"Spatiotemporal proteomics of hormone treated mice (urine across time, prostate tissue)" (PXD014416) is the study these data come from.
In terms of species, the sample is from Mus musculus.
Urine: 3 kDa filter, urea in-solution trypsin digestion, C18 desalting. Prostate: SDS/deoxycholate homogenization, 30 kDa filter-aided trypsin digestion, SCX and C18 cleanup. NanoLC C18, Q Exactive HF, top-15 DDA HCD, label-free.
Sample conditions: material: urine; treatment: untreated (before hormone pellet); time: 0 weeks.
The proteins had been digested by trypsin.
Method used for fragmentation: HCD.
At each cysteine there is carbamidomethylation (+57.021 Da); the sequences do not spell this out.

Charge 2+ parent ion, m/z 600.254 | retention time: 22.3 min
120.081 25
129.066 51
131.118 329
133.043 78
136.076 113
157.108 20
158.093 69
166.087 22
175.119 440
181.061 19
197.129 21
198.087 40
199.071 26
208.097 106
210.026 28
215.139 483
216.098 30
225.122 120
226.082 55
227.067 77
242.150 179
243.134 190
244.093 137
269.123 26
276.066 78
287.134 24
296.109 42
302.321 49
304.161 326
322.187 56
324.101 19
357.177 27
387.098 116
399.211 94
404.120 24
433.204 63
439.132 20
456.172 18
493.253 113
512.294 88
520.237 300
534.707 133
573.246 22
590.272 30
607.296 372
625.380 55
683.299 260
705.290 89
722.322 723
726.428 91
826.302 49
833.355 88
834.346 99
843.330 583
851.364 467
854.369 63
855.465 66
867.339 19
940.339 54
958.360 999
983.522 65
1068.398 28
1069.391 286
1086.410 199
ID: IQDCYSEER (confidence 99%)
Modifications: only the fixed ones; Monoisotopic mass: 1198.4925 Da; Matched intensity: 52%; Bonds covered: 8 of 8; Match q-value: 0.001; Source protein: ABPBG20 (Scgb2b20, J3QK77); Taxon: Mus musculus; Precursor neutral mass: 1198.493 Da; Residues the ladder does not order: none
Fragment ions:
175.12  y_1
304.16  y_2
433.20  y_3
520.24  y_4
683.30  y_5
843.33  y_6
958.36  y_7
1086.41  y_8
242.15  b_2
357.18  b_3
157.11  y_1-H2O
158.09  y_1-NH3
287.13  y_2-NH3
826.30  y_6-NH3
940.34  y_7-H2O
1068.40  y_8-H2O
1069.39  y_8-NH3
534.71  y_8-H2O++
225.12  b_2-NH3
216.10  int(QD-CO)
244.09  int(QD)
276.07  int(DC)
296.11  int(CY-CO)
324.10  int(CY)
133.04  imm(C(cam))
136.08  imm(Y)